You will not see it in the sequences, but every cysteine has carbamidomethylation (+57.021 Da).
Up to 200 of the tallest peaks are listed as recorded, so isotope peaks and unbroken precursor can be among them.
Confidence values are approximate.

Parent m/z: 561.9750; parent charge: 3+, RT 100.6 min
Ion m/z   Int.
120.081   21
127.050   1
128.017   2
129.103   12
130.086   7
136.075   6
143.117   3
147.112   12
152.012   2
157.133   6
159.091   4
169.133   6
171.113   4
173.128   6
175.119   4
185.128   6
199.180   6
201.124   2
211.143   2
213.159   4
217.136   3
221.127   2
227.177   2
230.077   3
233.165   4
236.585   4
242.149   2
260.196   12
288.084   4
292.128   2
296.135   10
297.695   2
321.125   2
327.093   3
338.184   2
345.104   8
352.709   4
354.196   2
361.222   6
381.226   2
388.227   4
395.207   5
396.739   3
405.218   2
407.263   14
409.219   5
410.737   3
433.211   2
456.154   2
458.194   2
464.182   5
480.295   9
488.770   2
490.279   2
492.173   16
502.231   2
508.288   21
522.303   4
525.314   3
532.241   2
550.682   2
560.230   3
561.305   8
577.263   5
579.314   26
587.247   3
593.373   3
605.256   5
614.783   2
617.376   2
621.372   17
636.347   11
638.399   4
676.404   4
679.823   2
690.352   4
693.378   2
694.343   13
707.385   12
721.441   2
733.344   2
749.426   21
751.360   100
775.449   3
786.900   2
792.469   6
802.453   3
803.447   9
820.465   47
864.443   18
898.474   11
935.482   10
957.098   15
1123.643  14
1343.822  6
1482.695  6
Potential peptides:
1. LGTHVLQALGDGDFIK, probability 0.99
Calculated monoisotopic mass: 1682.8992 Da
Precursor mass error: +2.4 ppm
Matched intensity: 64%
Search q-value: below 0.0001
Measured neutral mass: 1682.903 Da
Order not fixed by the main ion series: L1-G2, T3-H4, G12-D13
Labelled peaks: 120.081 is Imm-F, 129.103 is y1-H2O, 130.086 is y1-NH3, 143.117 is a2, 147.112 is y1, 157.133 is AL-CO internal, 171.113 is b2, 185.128 is AL internal, 213.159 is VL internal, 230.077 is GDG internal, 242.149 is LQ internal, 260.196 is y2, 288.084 is DGD internal, 296.135 is GTH internal, 338.184 is THV internal, 345.104 is GDGD internal, 381.226 is a4, 407.263 is y3, 409.219 is b4, 410.737 is b8++, 433.211 is GDFI internal, 480.295 is a5, 490.279 is b5-H2O, 508.288 is b5, 579.314 is y5, 593.373 is a6, 621.372 is b6, 694.343 is y6, 733.344 is y7-H2O, 749.426 is b7, 751.360 is y7, 792.469 is a8, 802.453 is b8-H2O, 803.447 is b8-NH3, 820.465 is b8, 864.443 is y8, 935.482 is y9

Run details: Origin (species): Rattus norvegicus. Proteolysis: trypsin. Which instrument? Q Exactive.